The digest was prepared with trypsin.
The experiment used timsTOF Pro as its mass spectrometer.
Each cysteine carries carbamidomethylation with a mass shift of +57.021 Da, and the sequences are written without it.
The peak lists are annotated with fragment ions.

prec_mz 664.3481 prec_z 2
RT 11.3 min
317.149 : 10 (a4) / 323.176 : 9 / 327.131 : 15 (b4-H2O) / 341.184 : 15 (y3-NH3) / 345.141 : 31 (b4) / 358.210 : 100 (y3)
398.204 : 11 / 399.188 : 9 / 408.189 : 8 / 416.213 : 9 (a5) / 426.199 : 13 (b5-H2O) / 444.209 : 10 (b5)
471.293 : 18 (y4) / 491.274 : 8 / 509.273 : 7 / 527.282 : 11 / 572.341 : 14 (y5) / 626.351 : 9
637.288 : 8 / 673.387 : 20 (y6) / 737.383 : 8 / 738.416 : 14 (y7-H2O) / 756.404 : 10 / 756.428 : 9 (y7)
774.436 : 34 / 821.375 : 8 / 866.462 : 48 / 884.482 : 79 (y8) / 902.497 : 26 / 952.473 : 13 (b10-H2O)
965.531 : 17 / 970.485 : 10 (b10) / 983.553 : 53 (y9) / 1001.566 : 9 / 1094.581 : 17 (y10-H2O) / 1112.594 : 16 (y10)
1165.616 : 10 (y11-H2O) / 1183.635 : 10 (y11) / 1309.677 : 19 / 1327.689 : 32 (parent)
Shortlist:
#1 GSAEVQT[-18.0106]TTLPNK - tentative
#2 GSAE[-18.0106]VQTTTLPNK - speculative
The doubt is over which residue is modified.
Neutral mass: 1326.682 Da